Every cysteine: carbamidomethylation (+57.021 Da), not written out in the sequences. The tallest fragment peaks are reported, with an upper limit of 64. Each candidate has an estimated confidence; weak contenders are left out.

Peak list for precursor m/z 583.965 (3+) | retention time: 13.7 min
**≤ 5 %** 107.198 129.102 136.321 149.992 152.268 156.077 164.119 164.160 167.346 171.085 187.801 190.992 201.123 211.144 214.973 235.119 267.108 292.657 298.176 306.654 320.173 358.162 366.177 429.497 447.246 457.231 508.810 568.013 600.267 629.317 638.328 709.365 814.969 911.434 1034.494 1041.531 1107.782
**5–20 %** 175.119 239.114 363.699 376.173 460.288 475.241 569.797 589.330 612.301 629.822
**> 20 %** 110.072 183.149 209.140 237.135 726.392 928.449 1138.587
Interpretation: HVTHHPLSDHEATLR
How sure: 50%
Next best: HVTHHPISDHEATLR, 50%
Ion assignments, assuming the first: 110.072 -> Imm-H | 175.119 -> y1 | 183.149 -> int(PL-CO) | 201.123 -> int(VT) | 209.140 -> a2 | 211.144 -> int(PL) | 235.119 -> int(HP) | 237.135 -> b2 | 239.114 -> int(TH) | 267.108 -> int(HE) | 298.176 -> int(PLS) | 306.654 -> b5++ | 320.173 -> b3-H2O | 358.162 -> int(THH-H2O) | 363.699 -> y6++ | 376.173 -> int(THH) | 447.246 -> a4 | 457.231 -> b4-H2O | 460.288 -> y4 | 475.241 -> b4 | 569.797 -> y10++ | 589.330 -> y5 | 612.301 -> b5 | 629.317 -> y11-H2O++ | 638.328 -> y11++ | 726.392 -> y6 | 928.449 -> y8 | 1041.531 -> y9 | 1138.587 -> y10

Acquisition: The material is from Homo sapiens. Recorded for this sample: strain: EBV-transformed B-lymphoblastoid cell line; material: cells; medium: RPMI with 10% fetal calf serum; extract: HLA-DQ bound peptides, anti-DQ affinity purification and acid elution; method: nano-LC C18, Q Exactive data-dependent acquisition, positive mode. Fragmented by HCD.